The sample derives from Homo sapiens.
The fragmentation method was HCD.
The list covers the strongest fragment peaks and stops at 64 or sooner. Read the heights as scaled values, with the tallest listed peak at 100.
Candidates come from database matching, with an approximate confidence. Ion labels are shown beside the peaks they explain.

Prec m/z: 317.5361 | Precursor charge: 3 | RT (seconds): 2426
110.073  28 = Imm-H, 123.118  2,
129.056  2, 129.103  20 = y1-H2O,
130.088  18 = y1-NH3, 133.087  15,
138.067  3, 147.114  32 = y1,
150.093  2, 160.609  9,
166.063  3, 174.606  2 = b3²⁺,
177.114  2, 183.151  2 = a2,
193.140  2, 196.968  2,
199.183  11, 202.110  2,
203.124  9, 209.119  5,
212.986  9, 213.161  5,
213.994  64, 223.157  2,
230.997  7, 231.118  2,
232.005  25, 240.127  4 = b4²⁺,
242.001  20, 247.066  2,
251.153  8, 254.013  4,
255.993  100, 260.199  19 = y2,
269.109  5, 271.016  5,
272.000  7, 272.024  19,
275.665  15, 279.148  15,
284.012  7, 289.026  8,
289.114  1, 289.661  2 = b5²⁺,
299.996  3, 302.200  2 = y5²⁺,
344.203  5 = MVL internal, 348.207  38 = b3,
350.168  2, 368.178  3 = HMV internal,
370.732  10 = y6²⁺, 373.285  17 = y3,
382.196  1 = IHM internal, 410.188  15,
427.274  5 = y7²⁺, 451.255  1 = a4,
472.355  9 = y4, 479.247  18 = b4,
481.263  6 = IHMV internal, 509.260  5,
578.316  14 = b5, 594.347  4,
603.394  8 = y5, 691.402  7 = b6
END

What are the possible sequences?
PIHMVLIK, 99%

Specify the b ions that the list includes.
b3, b4, b5 and b6.